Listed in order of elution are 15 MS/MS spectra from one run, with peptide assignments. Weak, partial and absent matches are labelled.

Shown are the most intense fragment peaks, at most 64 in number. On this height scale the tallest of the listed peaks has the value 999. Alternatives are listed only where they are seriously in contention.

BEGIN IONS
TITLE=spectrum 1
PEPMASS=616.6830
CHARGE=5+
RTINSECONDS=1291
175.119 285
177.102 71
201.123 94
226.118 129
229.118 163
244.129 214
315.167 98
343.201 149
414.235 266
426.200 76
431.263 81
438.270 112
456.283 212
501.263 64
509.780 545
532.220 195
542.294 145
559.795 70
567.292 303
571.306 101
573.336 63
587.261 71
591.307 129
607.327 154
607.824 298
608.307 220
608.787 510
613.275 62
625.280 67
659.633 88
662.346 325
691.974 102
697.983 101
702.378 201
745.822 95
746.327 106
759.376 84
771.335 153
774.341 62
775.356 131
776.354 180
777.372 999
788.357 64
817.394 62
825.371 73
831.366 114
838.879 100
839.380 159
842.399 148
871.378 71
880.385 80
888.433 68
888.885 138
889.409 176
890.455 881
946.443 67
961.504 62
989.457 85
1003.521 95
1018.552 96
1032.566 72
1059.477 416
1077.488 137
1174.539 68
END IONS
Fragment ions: 613.275 y6; 771.335 y8; 745.822 y14^2; 888.885 y17^2; 659.633 y19^3; 244.129 b2; 315.167 b3; 414.235 b4; 542.294 b5; 842.399 b8; 226.118 b2-18; 825.371 b8-17; 587.261 b11-17^2; 1077.488 b20-18^2; 1174.539 b22-18^2; 746.327 y14^2+i
Putative peptide: KDAVQQDGFNSLNTAHTTENHGTGNHSAQ
Posterior probability: 90%
Could also be: n/a
Precursor mass error: +0.3 ppm; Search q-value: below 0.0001; Protein: Serine/threonine-protein phosphatase 2B catalytic subunit beta isoform (Ppp3cb, P48453); Measured neutral mass: 3078.379 Da
Probable second peptide in the scan: VDKLDASESLR (2+, m/z 616.83): 175.119 y1; 456.283 b4; 571.306 b5; 591.307 y5; 662.346 y6; 777.372 y7; 890.455 y8; 1018.552 y9

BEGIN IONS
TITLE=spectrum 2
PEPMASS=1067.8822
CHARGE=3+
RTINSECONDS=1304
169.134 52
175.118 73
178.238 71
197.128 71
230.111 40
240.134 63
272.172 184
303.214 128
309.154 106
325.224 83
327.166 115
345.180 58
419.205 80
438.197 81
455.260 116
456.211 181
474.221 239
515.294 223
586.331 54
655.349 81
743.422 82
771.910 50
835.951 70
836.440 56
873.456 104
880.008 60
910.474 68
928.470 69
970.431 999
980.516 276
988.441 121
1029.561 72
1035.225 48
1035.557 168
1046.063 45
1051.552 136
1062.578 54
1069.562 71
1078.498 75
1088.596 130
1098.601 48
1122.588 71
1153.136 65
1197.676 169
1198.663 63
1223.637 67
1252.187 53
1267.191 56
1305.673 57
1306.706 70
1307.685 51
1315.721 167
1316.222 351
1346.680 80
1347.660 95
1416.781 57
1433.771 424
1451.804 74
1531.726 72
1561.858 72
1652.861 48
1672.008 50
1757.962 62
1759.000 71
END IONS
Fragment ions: 303.214 y2; 515.294 y4; 1078.498 y9; 345.180 b3; 474.221 b4; 928.470 b8; 1346.680 b12; 771.910 b14^2; 835.951 b15^2; 1062.578 b20^2; 655.349 y6-98; 980.516 y9-98; 1051.552 y10-98; 1122.588 y11-98; 1223.637 y12-98; 1433.771 y14-98; 1561.858 y15-98; 1088.596 y21-98^2; 1267.191 y24-98^2; 1307.685 y24-17^2; 1315.721 y25-98^2; 327.166 b3-18; 456.211 b4-18; 910.474 b8-18; 1652.861 b15-18; 1252.187 b24-17^2; 1035.225 precursor-98^3; 169.134 int PV-28; 197.128 int PV; 240.134 int AAP; 325.224 int PVK; 419.205 int PSPH; 455.260 int PTQK; 1035.557 precursor-98^3+i; 1316.222 y25-98^2+i
Putative peptide: ESKEPTQKPSPHPVKPLTAAPVEAS(ph)PDRK
Posterior probability: 99%
Could also be: n/a
Precursor mass error: +0.5 ppm; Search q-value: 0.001; Protein: Rab11 family-interacting protein 5 (Rab11fip5, Q8R361); Measured neutral mass: 3200.625 Da

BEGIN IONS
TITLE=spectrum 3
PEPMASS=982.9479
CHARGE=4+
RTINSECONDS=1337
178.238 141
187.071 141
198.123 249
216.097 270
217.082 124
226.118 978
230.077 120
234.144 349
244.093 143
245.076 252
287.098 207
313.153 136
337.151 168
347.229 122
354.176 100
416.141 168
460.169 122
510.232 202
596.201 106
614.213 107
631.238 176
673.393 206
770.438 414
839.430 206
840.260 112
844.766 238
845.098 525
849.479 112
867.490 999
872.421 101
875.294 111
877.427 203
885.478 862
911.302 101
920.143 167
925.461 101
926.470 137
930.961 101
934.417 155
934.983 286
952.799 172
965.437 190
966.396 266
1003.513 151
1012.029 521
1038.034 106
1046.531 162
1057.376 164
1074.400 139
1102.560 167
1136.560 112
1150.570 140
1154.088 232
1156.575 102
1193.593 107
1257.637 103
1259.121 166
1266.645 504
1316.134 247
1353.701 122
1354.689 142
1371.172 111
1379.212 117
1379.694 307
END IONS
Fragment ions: 234.144 y2; 347.229 y3; 673.393 y6; 770.438 y7; 867.490 y8; 1353.701 y13; 1012.029 y19^2; 877.427 y24^3; 230.077 b3; 287.098 b4; 416.141 b5; 631.238 b7; 875.294 b9; 1074.400 b11; 849.479 y8-18; 1003.513 y19-17^2; 1046.531 y20-98^2; 1150.570 y21-18^2; 1154.088 y22-98^2; 1266.645 y24-98^2; 1379.212 y26-98^2; 614.213 b7-17; 1057.376 b11-17; 187.071 int GE; 198.123 int QP-28; 216.097 int NT; 217.082 int TD; 226.118 int QP; 244.093 int EN; 245.076 int DE; 313.153 int PQS; 354.176 int QPQ; 460.169 int ENTD
Putative peptide: DGGGENTDEAQPQPQSQS(ph)PSSNKRPSNSTPPPTQLSK
Posterior probability: 85%
Could also be: n/a
Precursor mass error: +3.0 ppm; Protein: Serine/threonine-protein phosphatase 2A 56 kDa regulatory subunit (Ppp2r5d, Q7TNL5); Measured neutral mass: 3927.762 Da

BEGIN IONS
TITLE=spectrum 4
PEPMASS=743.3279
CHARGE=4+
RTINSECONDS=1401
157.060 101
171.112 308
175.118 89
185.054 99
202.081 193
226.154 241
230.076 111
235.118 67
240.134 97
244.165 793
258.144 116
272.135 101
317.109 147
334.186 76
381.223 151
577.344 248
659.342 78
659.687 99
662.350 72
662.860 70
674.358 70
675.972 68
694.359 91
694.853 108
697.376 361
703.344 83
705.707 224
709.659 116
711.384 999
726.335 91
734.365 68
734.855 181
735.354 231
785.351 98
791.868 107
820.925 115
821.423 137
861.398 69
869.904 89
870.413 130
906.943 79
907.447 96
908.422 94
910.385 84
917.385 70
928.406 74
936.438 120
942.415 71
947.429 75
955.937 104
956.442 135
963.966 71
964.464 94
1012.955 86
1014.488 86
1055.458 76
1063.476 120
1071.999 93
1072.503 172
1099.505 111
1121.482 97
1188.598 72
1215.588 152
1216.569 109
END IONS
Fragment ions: 244.165 y2; 381.223 y3; 577.344 y5; 791.868 y13^2; 955.937 y17^2; 1012.955 y18^2; 1063.476 y19^2; 171.112 b2; 258.144 b3; 226.154 y2-18; 726.335 y6-18; 820.925 y15-98^2; 861.398 y15-17^2; 906.943 y17-98^2; 947.429 y17-17^2; 963.966 y18-98^2; 1014.488 y19-98^2; 1071.999 y20-98^2; 240.134 b3-18; 230.076 int GDG; 317.109 int SND; 334.186 int PVH; 821.423 y15-98^2+i; 907.447 y17-98^2+i; 956.442 y17^2+i; 964.464 y18-98^2+i; 1072.503 y20-98^2+i
Putative peptide: AVSNDNEDTNGDGVHEITSRDS(ph)PVHPK
Posterior probability: 75%
Could also be: AVSNDNEDTNGDGVHEITS(ph)RDSPVHPK (confidence 10%); AVSNDNEDTNGDGVHEIT(ph)SRDSPVHPK (confidence 5%)
The fragments leave the site open.
Protein: Jouberin (Ahi1, Q8K3E5); Measured neutral mass: 2969.282 Da

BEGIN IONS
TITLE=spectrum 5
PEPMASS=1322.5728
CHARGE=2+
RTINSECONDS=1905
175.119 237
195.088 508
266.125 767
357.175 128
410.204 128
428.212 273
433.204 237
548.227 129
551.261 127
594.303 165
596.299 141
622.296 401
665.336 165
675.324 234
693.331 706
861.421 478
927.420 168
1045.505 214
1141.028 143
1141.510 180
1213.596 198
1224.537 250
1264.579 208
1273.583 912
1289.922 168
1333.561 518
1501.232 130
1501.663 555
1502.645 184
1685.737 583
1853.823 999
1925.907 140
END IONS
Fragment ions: 175.119 y1; 433.204 y3; 548.227 y4; 195.088 b2; 266.125 b3; 551.261 b6; 622.296 b7; 693.331 b8; 861.421 b10; 1045.505 b12; 1213.596 b14; 1333.561 y12-98; 1501.663 y14-98; 1685.737 y16-98; 1853.823 y18-98; 927.420 y18-98^2; 1141.028 y23-98^2; 675.324 b8-18; 594.303 a7; 665.336 a8; 1273.583 precursor-98^2; 357.175 int APST; 428.212 int PSTAA
Putative peptide: GHAPSTAAPAPSPAPMSSSVQS(ph)DEER
Posterior probability: 45%
Could also be: GHAPSTAAPAPSPAPMSSS(ph)VQSDEER (confidence 20%); GHAPSTAAPAPSPAPMSS(ph)SVQSDEER (confidence 10%); GHAPSTAAPAPSPAPMS(ph)SSVQSDEER (confidence 10%)
The fragments leave the site open.
Protein: Transmembrane protein 163 (Tmem163, Q8C996); Measured neutral mass: 2643.131 Da

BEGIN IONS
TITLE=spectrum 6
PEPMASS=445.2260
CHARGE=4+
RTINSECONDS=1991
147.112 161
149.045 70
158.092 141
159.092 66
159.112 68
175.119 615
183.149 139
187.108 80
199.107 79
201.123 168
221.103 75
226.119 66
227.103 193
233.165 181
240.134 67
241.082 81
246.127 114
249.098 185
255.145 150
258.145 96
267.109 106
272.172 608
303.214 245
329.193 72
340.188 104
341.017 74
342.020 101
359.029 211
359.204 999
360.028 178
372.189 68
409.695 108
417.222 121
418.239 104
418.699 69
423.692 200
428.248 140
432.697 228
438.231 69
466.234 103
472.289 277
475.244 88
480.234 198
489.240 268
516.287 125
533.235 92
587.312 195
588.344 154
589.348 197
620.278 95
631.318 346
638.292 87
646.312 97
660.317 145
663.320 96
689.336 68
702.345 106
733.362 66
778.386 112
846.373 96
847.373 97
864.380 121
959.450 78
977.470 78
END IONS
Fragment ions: 175.119 y1; 272.172 y2; 359.204 y3; 472.289 y4; 587.312 y5; 702.345 y6; 267.109 b2; 638.292 b5; 864.380 b7; 432.697 b7^2; 977.470 b8; 489.240 b8^2; 158.092 y1-17; 255.145 y2-17; 249.098 b2-18; 620.278 b5-18; 846.373 b7-18; 423.692 b7-18^2; 959.450 b8-18; 480.234 b8-18^2; 199.107 int PE-28; 201.123 int LS; 227.103 int PE; 240.134 int KE-18; 258.145 int KE; 340.188 int PEL; 372.189 int KEN; 847.373 b7-18+i
Putative peptide: EHKENPELVDDLSPR
Posterior probability: 99%
Could also be: n/a
Precursor mass error: +6.0 ppm; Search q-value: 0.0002; Protein: Protein piccolo (Pclo, Q9QYX7); Measured neutral mass: 1776.875 Da

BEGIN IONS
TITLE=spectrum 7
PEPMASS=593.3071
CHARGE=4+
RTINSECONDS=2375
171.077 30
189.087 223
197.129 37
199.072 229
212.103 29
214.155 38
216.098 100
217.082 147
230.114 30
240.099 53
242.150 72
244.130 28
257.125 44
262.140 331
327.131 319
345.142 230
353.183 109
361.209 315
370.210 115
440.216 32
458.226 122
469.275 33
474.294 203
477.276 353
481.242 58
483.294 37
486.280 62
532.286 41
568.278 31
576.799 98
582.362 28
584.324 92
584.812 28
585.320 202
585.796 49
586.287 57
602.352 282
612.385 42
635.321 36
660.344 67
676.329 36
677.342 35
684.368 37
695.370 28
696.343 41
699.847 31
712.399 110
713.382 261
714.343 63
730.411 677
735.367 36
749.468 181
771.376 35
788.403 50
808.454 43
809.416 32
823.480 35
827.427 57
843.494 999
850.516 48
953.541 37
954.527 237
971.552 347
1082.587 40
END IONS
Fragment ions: 532.286 y4; 660.344 y5; 788.403 y6; 684.368 b6; 585.796 b10^2; 635.321 b11^2; 699.847 b12^2; 735.367 b13^2; 771.376 y6-17; 714.343 y12-17^2
Putative peptide: DRELGLKNEDVEALQQQQTR
Posterior probability: 90%
Could also be: n/a
Precursor mass error: +2.4 ppm; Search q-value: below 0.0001; Protein: RILP-like protein 1 (Rilpl1, Q9JJC6); Measured neutral mass: 2369.199 Da

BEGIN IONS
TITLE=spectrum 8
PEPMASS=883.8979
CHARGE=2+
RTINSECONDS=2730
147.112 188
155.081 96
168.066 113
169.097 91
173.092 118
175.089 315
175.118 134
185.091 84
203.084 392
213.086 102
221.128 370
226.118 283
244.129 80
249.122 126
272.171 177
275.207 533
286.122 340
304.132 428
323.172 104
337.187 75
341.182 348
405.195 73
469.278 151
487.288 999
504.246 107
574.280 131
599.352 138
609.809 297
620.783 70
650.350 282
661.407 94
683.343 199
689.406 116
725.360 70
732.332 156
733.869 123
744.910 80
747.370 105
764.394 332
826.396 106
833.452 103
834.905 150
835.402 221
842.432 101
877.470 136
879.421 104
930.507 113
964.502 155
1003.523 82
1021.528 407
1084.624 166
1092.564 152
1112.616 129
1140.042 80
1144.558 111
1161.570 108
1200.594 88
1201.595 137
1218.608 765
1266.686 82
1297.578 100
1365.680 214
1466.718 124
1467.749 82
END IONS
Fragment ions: 147.112 y1; 275.207 y2; 487.288 y4; 650.350 y5; 764.394 y6; 877.470 y7; 964.502 y8; 1021.528 y9; 1092.564 y10; 732.332 y13^2; 203.084 b2; 304.132 b3; 469.278 y4-18; 747.370 y6-17; 1003.523 y9-18; 1218.608 y12-98; 609.809 y12-98^2; 1365.680 y13-98; 683.343 y13-98^2; 1466.718 y14-98; 733.869 y14-98^2; 286.122 b3-18; 175.089 a2; 834.905 precursor-98^2; 155.081 int AT-18; 173.092 int AT; 185.091 int PD-28; 213.086 int PD; 221.128 int TF-28; 244.129 int DK; 249.122 int TF; 341.182 int PDK; 504.246 int YPDK; 835.402 precursor-98^2+i
Putative peptide: MATFGS(ph)AGSINYPDKK
Posterior probability: 99%
Could also be: n/a
Precursor mass error: +3.7 ppm; Protein: SLIT-ROBO Rho GTPase-activating protein 3 (Srgap3, Q812A2); Measured neutral mass: 1765.781 Da

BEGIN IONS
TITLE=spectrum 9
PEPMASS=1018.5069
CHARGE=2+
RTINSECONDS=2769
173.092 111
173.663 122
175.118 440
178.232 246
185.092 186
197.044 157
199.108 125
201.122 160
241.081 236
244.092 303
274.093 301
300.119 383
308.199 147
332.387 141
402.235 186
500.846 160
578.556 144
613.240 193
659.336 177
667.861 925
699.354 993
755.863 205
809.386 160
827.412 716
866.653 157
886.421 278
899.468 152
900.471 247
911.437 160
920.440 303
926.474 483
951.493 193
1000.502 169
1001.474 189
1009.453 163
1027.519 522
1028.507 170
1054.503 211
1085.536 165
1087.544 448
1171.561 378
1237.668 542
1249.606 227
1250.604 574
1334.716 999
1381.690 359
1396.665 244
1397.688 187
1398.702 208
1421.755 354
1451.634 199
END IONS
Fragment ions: 175.118 y1; 699.354 y6; 827.412 y7; 926.474 y8; 1027.519 y9; 1237.668 y11; 1334.716 y12; 667.861 y12^2; 1421.755 y13; 300.119 int PSD; 308.199 int PPI
Putative peptide: DSLPSDSPPITVQPQANNR
Posterior probability: 90%
Could also be: n/a
Precursor mass error: +1.1 ppm; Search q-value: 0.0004; Protein: Late secretory pathway protein AVL9 homolog (Avl9, Q80U56); Measured neutral mass: 2034.999 Da

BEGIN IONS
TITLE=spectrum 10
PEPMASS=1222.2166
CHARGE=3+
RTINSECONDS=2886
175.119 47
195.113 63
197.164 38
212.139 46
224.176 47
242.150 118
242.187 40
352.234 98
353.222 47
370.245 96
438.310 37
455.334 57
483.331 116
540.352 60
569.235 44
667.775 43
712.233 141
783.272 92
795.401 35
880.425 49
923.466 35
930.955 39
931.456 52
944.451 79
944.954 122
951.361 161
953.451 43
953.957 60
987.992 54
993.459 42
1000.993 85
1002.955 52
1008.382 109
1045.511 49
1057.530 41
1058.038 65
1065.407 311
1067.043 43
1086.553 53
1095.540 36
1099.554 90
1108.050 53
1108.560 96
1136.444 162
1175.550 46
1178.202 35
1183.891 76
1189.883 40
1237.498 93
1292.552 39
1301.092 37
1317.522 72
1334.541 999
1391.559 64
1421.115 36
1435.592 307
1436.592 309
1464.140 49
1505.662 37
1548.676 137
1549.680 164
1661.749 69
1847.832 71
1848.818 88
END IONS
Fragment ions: 175.119 y1; 712.233 y5; 783.272 y6; 951.361 y8; 1008.382 y9; 1065.407 y10; 1136.444 y11; 1237.498 y12; 1334.541 y13; 667.775 y13^2; 1435.592 y14; 1548.676 y15; 1661.749 y16; 1847.832 y18; 242.187 b2; 370.245 b3; 483.331 b4; 540.352 b5; 1317.522 y13-17; 224.176 b2-18; 352.234 b3-18; 353.222 b3-17; 953.451 b19-98^2; 455.334 a4; 242.150 int LQ; 953.957 b19-98^2+i; 1436.592 y14+i; 1549.680 y15+i
Putative peptide: KLQLGTS(ph)QEGQGQTGSHGELLTPTAGGPAAGC(cam)C(cam)C(cam)R
Posterior probability: 35%
Could also be: KLQLGTSQEGQGQTGS(ph)HGELLTPTAGGPAAGC(cam)C(cam)C(cam)R (confidence 25%); KLQLGT(ph)SQEGQGQTGSHGELLTPTAGGPAAGC(cam)C(cam)C(cam)R (confidence 20%); KLQLGTSQEGQGQT(ph)GSHGELLTPTAGGPAAGC(cam)C(cam)C(cam)R (confidence 20%)
The fragments leave the site open.
Protein: Calcium/calmodulin-dependent protein kinase type 1 (Camk1, Q91YS8); Measured neutral mass: 3663.628 Da

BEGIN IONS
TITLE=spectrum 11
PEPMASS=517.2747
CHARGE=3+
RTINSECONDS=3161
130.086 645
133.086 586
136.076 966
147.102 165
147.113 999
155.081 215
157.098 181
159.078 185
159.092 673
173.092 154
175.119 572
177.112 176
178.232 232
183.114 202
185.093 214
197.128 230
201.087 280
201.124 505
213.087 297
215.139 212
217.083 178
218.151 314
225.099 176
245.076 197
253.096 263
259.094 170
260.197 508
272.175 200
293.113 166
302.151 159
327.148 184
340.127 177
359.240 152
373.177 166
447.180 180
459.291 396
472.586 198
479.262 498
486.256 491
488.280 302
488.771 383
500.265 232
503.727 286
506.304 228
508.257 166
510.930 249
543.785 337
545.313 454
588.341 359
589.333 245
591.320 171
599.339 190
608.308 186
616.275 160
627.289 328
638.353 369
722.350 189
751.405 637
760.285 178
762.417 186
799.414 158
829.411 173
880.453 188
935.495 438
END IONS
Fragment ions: 147.113 y1; 260.197 y2; 459.291 y4; 588.341 y5; 751.405 y6; 880.453 y7; 589.333 y10^2; 373.177 b3; 486.256 b4; 599.339 b5; 799.414 b7; 130.086 y1-17; 136.076 immonium Y
Putative peptide: DKEIIAEYEAQIK
Posterior probability: 99%
Could also be: n/a
Precursor mass error: -0.8 ppm; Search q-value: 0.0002; Protein: SLIT-ROBO Rho GTPase-activating protein 3 (Srgap3, Q812A2); Measured neutral mass: 1548.802 Da

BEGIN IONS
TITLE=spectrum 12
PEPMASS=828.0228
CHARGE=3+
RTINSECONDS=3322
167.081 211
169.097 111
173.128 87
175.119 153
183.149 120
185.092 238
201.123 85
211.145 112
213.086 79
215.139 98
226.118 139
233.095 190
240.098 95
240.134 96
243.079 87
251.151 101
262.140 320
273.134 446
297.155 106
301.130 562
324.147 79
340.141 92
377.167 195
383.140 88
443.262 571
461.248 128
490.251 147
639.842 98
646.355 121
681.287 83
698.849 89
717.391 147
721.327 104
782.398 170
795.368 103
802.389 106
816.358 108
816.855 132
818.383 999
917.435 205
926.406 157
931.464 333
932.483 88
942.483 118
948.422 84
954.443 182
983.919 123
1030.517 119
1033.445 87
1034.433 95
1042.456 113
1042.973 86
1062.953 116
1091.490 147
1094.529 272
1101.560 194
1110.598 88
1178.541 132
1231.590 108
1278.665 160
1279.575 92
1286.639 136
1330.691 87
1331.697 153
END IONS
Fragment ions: 262.140 y2; 377.167 y3; 490.251 y4; 954.443 y8; 1178.541 y10; 1279.575 y11; 301.130 b2; 816.855 b15-98^2; 273.134 a2; 795.368 precursor-98^3
Putative peptide: HYT(ph)VGSYDSLTSHSDYVIDDK
Posterior probability: 35%
Could also be: HYTVGSYDS(ph)LTSHSDYVIDDK (confidence 20%); HYTVGS(ph)YDSLTSHSDYVIDDK (confidence 20%); HYTVGSY(ph)DSLTSHSDYVIDDK (confidence 10%)
The fragments leave the site open.
Protein: SH3 and multiple ankyrin repeat domains protein 3 (Shank3, Q4ACU6); Measured neutral mass: 2481.047 Da
Probable second peptide in the scan: LEQGQAIDDLMPAQK (2+, m/z 828.92): 443.262 y4; 917.435 y8; 1101.560 y10; 1286.639 y12

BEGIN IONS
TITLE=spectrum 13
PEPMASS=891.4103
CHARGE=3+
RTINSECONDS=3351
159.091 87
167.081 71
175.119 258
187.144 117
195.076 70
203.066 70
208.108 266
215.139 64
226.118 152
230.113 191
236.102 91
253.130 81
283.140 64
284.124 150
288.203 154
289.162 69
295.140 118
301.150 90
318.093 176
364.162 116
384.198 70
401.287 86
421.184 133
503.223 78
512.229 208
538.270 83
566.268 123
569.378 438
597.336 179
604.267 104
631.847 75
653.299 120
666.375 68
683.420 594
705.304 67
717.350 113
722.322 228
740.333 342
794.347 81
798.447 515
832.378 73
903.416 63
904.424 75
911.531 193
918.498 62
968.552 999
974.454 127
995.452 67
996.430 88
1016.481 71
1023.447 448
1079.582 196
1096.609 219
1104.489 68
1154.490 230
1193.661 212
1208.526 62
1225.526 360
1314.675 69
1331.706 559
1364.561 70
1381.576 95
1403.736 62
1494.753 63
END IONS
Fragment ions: 175.119 y1; 288.203 y2; 401.287 y3; 569.378 y5; 683.420 y6; 798.447 y7; 911.531 y8; 968.552 y9; 1096.609 y10; 1193.661 y11; 597.336 y11^2; 230.113 b2; 301.150 b3; 566.268 b5; 653.299 b6; 740.333 b7; 1023.447 b10; 512.229 b10^2; 1154.490 b11; 1225.526 b12; 1079.582 y10-17; 631.847 y12-98^2; 283.140 b3-18; 284.124 b3-17; 722.322 b7-18; 503.223 b10-18^2; 604.267 b12-18^2; 1381.576 b14-98; 538.270 a5; 995.452 a10; 226.118 int PQ
Putative peptide: TQAQHSSPGEMASS(ph)PQGLDNPALLR
Posterior probability: 95%
Could also be: n/a
Precursor mass error: +1.1 ppm; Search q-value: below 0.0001; Protein: Protein DDI1 homolog 2 (Ddi2, A2ADY9); Measured neutral mass: 2671.209 Da

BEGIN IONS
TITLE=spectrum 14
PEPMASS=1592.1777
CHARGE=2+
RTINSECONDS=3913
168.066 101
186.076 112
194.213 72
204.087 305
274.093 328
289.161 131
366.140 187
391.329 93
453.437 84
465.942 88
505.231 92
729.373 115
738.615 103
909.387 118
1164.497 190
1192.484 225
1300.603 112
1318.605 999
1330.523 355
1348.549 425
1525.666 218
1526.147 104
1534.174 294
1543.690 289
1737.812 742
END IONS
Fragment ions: 289.161 y2; 505.231 y4; 1318.605 y12; 1543.690 y14; 1737.812 y16; 1192.484 b11; 1300.603 y12-18; 1525.666 y14-18; 1348.549 b13-98; 1164.497 a11
Putative peptide: SLTEMSSDFGHSS(ph)PPPQPPSMNSLSSENR
Posterior probability: 55%
Could also be: n/a
Measured neutral mass: 3182.341 Da

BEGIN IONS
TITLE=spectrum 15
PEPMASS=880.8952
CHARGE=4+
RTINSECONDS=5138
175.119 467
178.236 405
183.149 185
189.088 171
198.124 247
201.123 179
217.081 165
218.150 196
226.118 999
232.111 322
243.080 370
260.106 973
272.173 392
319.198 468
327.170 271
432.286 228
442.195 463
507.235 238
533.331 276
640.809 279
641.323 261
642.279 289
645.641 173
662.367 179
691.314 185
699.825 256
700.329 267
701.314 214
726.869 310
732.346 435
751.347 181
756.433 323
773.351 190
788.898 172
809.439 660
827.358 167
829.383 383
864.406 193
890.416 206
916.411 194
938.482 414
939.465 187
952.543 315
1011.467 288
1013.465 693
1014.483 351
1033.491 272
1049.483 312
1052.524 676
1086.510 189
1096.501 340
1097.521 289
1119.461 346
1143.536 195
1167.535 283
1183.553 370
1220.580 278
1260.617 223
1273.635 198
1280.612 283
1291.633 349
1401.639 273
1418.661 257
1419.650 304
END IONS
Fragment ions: 218.150 y2; 319.198 y3; 432.286 y4; 533.331 y5; 662.367 y6; 809.439 y7; 938.482 y8; 1052.524 y9; 1183.553 y10; 1280.612 y11; 640.809 y11^2; 1167.535 y20^2; 260.106 b2; 829.383 b15^2; 201.123 y2-17; 1401.639 y25-18^2; 232.111 a2; 442.195 int PQTD
Putative peptide: VC(cam)PQTDAENATDNKLISESS(ph)PMNEFETLTAK
Posterior probability: 45%
Could also be: VC(cam)PQTDAENATDNKLISES(ph)SPMNEFETLTAK (confidence 20%); VC(cam)PQTDAENATDNKLIS(ph)ESSPMNEFETLTAK (confidence 20%)
The fragments leave the site open.
Protein: Kinesin-like protein KIF21A (Kif21a, Q9QXL2); Measured neutral mass: 3519.552 Da

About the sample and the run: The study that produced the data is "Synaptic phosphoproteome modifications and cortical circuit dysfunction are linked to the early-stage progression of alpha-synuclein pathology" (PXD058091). Species sampled: Mus musculus. The peptides result from digestion with trypsin. Acquisition details: instrument Orbitrap Fusion Lumos, fragmentation HCD.